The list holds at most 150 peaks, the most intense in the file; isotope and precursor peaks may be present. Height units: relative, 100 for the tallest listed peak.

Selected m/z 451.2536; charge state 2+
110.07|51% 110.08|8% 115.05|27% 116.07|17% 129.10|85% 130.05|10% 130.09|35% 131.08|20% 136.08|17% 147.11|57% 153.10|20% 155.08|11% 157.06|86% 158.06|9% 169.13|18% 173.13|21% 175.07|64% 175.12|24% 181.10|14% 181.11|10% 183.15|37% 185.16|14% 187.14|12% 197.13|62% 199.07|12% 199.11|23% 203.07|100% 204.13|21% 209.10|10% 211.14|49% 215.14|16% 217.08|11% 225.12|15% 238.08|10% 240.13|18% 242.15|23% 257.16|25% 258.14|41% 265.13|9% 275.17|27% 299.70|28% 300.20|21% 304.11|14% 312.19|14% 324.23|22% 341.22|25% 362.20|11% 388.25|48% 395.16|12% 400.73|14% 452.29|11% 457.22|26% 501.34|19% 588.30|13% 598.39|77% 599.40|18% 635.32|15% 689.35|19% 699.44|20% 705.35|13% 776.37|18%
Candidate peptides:
- SDTPLLQK, confident, 99%
Mods: none
Elemental formula: C39H68N10O14
Mass error: +1.1 ppm
Matched intensity: 47%
Cleavages seen: 6 of 7
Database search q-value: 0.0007
Protein match: Isoleucine--tRNA ligase, cytoplasmic (DASC09_033390, A0AAV5QNI8)
Precursor neutral mass: 900.493 Da
Ions assigned: 203.07 b2 | 129.10 y1-H2O | 598.39 y5 | 175.07 a2 | 147.11 y1 | 388.25 y3 | 258.14 y2-NH3 | 130.09 y1-NH3 | 299.70 y5 2+ | 275.17 y2 | 257.16 y2-H2O | 341.22 y6-H2O 2+ | 324.23 internal PLL | 300.20 y5 2+ M+1 | 699.44 y6 | 501.34 y4 | 599.40 y5 M+1 | 312.19 internal TPL | 304.11 b3 | 452.29 internal PLLQ

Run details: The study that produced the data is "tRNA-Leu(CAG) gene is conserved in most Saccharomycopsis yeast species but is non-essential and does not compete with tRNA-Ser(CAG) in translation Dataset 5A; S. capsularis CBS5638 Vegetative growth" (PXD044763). Organism of origin: Saccharomycopsis capsularis. Conditions of this sample: strain: CBS5638; material: cells; time: 3 days (vegetative growth); medium: YPD agar. Protease used: trypsin. Data were collected with HCD fragmentation on Q Exactive.